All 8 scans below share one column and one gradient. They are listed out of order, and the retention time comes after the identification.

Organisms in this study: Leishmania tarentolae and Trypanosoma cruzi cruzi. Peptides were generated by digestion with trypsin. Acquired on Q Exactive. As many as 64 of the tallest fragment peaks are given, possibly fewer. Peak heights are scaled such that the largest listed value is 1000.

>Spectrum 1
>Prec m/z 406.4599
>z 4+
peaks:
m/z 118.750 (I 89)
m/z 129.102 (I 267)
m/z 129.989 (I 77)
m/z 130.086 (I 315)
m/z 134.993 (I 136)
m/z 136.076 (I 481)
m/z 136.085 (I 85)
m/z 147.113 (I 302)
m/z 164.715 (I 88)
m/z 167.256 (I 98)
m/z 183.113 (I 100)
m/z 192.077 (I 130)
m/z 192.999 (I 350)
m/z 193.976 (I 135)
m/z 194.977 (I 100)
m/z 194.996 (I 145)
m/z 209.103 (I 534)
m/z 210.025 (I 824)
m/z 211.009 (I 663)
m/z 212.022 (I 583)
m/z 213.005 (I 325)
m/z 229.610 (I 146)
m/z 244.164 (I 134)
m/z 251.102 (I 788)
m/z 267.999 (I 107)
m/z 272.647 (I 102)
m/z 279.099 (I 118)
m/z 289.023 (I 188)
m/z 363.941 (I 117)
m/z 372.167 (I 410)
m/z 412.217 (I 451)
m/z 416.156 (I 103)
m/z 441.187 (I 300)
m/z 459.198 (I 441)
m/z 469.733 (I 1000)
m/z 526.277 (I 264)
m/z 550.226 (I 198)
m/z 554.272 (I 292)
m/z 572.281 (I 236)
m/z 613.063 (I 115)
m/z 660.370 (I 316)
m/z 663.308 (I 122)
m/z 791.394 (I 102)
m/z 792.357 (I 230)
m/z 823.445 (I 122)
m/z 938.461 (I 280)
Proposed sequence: AHYSLIDYDRIEK
Confidence: 0.99
Also possible: none close
Fragment ions: 147.113 y1, 660.370 y5, 823.445 y6, 412.217 y6^2, 938.461 y7, 469.733 y7^2, 526.277 y8^2, 209.103 b2, 372.167 b3, 459.198 b4, 572.281 b5, 129.102 y1-18, 130.086 y1-17, 441.187 b4-18, 554.272 b5-18, 251.102 internal YS, 279.099 internal DY, 550.226 internal DYDR, 136.076 imm. Y
Elution time: 87.0 minutes

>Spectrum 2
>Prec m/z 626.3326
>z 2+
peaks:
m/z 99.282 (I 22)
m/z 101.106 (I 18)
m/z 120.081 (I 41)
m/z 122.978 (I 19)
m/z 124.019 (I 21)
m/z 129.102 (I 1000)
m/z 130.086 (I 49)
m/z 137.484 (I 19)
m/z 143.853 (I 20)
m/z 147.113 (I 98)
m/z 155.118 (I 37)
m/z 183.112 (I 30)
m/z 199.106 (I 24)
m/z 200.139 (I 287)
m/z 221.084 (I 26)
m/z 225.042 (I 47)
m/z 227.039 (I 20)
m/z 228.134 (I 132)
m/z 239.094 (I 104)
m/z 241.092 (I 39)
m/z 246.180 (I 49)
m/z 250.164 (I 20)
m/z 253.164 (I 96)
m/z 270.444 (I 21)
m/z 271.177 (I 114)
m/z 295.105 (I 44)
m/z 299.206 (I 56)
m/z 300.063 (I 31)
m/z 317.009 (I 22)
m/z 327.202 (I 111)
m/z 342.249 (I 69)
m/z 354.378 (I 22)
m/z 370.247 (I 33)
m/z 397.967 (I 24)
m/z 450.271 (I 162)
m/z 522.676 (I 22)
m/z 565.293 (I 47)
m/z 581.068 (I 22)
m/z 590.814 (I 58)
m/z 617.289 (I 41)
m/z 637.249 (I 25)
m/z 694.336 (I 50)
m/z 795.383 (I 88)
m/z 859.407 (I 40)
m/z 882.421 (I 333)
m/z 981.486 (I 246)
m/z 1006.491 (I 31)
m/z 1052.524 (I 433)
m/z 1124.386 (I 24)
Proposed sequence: AKAVSTEDGFVK
Confidence: 0.99
Also possible: none close
Fragment ions: 147.113 y1, 246.180 y2, 450.271 y4, 565.293 y5, 694.336 y6, 795.383 y7, 882.421 y8, 981.486 y9, 1052.524 y10, 590.814 y11^2, 200.139 b2, 271.177 b3, 370.247 b4, 859.407 b9, 1006.491 b10, 129.102 y1-18, 130.086 y1-17, 183.112 b2-17, 253.164 b3-18, 342.249 a4, 299.206 internal KAV, 101.106 imm. K, 120.081 imm. F
Elution time: 45.0 minutes

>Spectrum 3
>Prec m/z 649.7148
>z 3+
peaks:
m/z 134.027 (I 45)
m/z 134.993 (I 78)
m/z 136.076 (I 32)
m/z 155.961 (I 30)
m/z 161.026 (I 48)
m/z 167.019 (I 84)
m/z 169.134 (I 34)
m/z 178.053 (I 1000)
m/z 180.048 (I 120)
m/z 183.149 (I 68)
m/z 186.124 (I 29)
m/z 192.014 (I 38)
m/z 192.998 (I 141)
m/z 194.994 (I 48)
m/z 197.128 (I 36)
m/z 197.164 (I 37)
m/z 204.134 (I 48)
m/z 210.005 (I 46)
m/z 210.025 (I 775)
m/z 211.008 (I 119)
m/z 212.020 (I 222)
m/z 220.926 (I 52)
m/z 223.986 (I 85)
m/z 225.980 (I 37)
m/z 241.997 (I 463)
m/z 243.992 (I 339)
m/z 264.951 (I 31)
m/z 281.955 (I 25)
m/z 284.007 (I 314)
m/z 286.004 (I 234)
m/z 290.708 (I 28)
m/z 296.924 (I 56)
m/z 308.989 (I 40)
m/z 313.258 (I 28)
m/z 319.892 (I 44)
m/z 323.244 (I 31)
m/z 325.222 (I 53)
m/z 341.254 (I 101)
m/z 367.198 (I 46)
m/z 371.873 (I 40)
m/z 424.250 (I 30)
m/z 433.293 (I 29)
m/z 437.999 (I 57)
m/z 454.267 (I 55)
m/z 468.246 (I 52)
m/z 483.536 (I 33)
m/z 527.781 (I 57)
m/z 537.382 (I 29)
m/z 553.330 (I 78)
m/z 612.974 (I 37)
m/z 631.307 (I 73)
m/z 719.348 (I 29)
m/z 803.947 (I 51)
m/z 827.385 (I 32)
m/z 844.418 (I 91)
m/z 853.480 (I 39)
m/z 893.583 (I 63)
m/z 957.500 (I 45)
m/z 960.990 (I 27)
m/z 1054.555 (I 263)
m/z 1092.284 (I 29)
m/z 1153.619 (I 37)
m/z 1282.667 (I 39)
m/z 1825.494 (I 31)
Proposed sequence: KLVPVKEVPLNVYTYGK
Confidence: 0.99
Also possible: none close
Fragment ions: 204.134 y2, 367.198 y3, 468.246 y4, 631.307 y5, 844.418 y7, 957.500 y8, 1054.555 y9, 527.781 y9^2, 1153.619 y10, 1282.667 y11, 803.947 y14^2, 853.480 y15^2, 341.254 b3, 893.583 b8, 186.124 y2-18, 827.385 y7-17, 323.244 b3-18, 313.258 a3, 136.076 imm. Y
Elution time: 96.7 minutes

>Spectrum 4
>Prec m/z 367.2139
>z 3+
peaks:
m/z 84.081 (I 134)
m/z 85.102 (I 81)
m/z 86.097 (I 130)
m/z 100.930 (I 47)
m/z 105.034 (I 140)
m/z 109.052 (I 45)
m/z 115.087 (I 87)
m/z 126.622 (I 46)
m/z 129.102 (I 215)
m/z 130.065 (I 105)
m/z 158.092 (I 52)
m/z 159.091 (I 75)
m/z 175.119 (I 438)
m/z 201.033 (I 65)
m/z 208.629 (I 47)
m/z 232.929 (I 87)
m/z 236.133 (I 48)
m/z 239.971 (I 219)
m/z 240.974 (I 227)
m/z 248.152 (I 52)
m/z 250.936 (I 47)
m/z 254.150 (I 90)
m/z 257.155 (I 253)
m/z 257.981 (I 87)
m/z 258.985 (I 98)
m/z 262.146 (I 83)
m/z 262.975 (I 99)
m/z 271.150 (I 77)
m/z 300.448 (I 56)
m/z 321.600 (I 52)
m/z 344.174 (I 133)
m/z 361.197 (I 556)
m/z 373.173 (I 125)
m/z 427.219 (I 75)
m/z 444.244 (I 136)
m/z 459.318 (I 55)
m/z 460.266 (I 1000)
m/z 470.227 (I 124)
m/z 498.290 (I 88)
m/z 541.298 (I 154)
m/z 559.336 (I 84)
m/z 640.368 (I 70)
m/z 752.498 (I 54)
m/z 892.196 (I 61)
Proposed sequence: VKESPVVWR
Confidence: 0.95
Also possible: none close
Fragment ions: 175.119 y1, 361.197 y2, 460.266 y3, 559.336 y4, 444.244 b4, 541.298 b5, 271.150 b5^2, 640.368 b6, 158.092 y1-17, 344.174 y2-17, 427.219 b4-17, 262.146 b5-18^2, 84.081 imm. K-17, 159.091 imm. W
Elution time: 59.6 minutes

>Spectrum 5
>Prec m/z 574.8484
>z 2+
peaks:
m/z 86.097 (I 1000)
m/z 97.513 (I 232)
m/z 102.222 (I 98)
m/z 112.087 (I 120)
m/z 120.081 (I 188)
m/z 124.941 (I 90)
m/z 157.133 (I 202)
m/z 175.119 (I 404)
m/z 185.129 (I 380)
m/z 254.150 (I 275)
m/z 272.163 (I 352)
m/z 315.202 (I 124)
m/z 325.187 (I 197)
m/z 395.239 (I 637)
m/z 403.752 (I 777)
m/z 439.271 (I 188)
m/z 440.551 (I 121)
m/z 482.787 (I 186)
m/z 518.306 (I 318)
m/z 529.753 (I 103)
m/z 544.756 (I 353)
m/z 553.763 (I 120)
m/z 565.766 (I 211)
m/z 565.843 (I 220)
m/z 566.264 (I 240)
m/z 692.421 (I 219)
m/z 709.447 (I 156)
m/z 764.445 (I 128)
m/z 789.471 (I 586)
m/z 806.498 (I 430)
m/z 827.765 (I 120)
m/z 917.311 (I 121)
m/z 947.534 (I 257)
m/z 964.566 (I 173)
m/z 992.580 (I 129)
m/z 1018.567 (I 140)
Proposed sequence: IASAPPARIPR
Confidence: 0.99
Also possible: none close
Fragment ions: 175.119 y1, 709.447 y6, 806.498 y7, 403.752 y7^2, 964.566 y9, 482.787 y9^2, 518.306 y10^2, 185.129 b2, 272.163 b3, 764.445 b8, 439.271 b9^2, 692.421 y6-17, 789.471 y7-17, 395.239 y7-17^2, 947.534 y9-17, 254.150 b3-18, 325.187 b4-18, 157.133 a2, 565.843 parent-18^2, 86.097 imm. L/I, 112.087 imm. R-17
Elution time: 51.9 minutes

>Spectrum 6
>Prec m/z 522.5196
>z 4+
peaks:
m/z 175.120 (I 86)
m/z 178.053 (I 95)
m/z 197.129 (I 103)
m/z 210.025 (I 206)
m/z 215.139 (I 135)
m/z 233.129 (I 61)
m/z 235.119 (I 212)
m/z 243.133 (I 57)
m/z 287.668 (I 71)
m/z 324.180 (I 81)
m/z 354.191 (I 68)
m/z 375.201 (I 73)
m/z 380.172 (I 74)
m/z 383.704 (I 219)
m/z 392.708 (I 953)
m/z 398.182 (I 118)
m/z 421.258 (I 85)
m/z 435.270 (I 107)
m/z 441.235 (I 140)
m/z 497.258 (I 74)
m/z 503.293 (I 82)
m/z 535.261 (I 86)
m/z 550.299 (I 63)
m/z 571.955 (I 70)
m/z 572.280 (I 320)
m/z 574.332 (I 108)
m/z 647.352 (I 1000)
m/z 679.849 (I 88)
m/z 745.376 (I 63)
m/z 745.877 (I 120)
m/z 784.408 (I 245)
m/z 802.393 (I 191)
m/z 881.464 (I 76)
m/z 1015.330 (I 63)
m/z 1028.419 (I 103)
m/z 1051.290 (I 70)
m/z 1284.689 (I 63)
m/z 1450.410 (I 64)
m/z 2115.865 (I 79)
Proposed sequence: ELLQNMEQREEIAKAER
Confidence: 0.99
Also possible: none close
Fragment ions: 175.120 y1, 375.201 y3, 503.293 y4, 574.332 y5, 287.668 y5^2, 679.849 y11^2, 745.376 y12^2, 497.258 y12^3, 802.393 y13^2, 535.261 y13^3, 243.133 b2, 215.139 a2
Elution time: 83.4 minutes

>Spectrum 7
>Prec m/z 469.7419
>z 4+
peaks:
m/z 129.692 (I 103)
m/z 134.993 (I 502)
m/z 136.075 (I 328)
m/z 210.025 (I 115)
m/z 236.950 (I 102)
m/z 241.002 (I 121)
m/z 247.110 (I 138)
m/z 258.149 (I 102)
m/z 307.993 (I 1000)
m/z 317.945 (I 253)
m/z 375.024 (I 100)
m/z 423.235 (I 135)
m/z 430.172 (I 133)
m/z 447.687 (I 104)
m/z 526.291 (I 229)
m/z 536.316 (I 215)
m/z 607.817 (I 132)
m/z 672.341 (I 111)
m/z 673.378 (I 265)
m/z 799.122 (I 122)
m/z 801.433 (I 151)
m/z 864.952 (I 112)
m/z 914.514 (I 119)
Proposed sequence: IQYQEYHLQHLFTR
Confidence: 0.99
Also possible: none close
Fragment ions: 423.235 y3, 536.316 y4, 673.378 y5, 801.433 y6, 914.514 y7, 526.291 y8^2, 607.817 y9^2, 672.341 y10^2, 430.172 internal EYH, 136.075 imm. Y
Elution time: 101.5 minutes

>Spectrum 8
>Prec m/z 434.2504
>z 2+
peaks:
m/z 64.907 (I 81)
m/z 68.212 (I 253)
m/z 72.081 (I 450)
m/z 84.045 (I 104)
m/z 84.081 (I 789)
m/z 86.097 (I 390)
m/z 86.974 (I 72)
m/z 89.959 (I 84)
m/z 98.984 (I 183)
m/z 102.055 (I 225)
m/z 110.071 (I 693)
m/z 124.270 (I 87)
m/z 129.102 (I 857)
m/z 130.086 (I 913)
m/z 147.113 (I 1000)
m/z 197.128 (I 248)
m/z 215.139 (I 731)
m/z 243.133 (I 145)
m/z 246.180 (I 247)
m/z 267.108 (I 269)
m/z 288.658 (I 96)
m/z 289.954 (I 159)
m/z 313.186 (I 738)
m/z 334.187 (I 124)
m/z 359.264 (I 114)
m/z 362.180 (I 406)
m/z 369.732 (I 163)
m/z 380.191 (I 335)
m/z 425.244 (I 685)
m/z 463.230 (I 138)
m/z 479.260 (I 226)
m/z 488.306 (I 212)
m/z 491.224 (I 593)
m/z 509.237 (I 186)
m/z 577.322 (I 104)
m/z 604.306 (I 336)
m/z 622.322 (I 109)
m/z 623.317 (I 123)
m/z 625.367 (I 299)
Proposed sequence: ELHELVK
Confidence: 0.99
Also possible: none close
Fragment ions: 147.113 y1, 246.180 y2, 359.264 y3, 488.306 y4, 625.367 y5, 313.186 y5^2, 369.732 y6^2, 243.133 b2, 380.191 b3, 509.237 b4, 622.322 b5, 129.102 y1-18, 130.086 y1-17, 362.180 b3-18, 491.224 b4-18, 604.306 b5-18, 102.055 a1, 215.139 a2, 425.244 parent-18^2, 267.108 internal HE, 479.260 internal HELV, 72.081 imm. V, 84.045 imm. E-18, 84.081 imm. K-17, 86.097 imm. L/I, 110.071 imm. H
Elution time: 36.0 minutes